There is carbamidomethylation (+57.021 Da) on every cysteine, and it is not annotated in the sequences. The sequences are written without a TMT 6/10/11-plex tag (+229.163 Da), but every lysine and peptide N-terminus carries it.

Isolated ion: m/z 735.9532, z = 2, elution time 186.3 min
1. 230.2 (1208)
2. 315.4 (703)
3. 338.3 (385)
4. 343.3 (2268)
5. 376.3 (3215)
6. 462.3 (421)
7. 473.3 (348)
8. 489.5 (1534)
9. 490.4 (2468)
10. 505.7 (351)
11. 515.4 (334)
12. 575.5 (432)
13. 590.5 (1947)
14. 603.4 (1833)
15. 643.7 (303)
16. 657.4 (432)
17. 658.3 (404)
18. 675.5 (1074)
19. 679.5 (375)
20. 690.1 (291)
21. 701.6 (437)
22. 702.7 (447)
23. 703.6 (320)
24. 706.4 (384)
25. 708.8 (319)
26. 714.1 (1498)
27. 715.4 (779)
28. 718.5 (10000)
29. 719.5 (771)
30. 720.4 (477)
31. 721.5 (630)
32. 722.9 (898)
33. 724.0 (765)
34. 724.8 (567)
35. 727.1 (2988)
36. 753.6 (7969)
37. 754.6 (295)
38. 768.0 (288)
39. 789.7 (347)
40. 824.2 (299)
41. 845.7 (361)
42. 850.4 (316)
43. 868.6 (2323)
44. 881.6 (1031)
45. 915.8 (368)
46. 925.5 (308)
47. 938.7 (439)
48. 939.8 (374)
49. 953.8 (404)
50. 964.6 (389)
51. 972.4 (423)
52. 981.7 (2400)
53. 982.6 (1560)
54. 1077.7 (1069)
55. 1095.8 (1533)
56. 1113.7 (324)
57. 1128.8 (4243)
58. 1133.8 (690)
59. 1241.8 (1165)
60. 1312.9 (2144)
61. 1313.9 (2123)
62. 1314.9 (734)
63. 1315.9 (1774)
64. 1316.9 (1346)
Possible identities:
1) LFLDYTIK, probability 0.99
Molecular formula: C66[13C]8H117N11[15N]2O17 | Explained intensity: 65% | Species: Homo sapiens | Measured neutral mass: 1469.892 Da | Stretches of unproven order: none
Peak assignments:
m/z 315.4: a1
m/z 343.3: b1
m/z 376.3: y1
m/z 462.3: a2
m/z 489.5: y2
m/z 490.4: b2
m/z 575.5: a3
m/z 590.5: y3
m/z 603.4: b3
m/z 718.5: b4
m/z 719.5: b4 isotope
m/z 727.1: p-H2O²⁺
m/z 753.6: y4
m/z 754.6: y4 isotope
m/z 868.6: y5
m/z 881.6: b5
m/z 981.7: y6
m/z 982.6: b6
m/z 1077.7: b7-H2O
m/z 1095.8: b7
m/z 1128.8: y7

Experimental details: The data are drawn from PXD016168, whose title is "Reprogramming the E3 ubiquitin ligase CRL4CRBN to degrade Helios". The sample material stems from Homo sapiens. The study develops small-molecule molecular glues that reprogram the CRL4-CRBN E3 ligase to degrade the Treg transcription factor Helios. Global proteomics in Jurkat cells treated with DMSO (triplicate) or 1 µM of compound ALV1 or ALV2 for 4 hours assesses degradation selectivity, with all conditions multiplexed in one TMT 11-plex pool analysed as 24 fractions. The sample: run type: fraction series; strain: Jurkat; material: cells; health: T-cell acute lymphoblastic leukemia cell line; time: 4 hours; tmt channels: vehicle (DMSO) x3, ALV1 1 µM, ALV2 1 µM; fraction: 17. The peptides result from digestion with trypsin. Instrument = Orbitrap Fusion Lumos; fragmentation = CID. Low-resolution MS/MS; allow 0.5 m/z on fragment masses.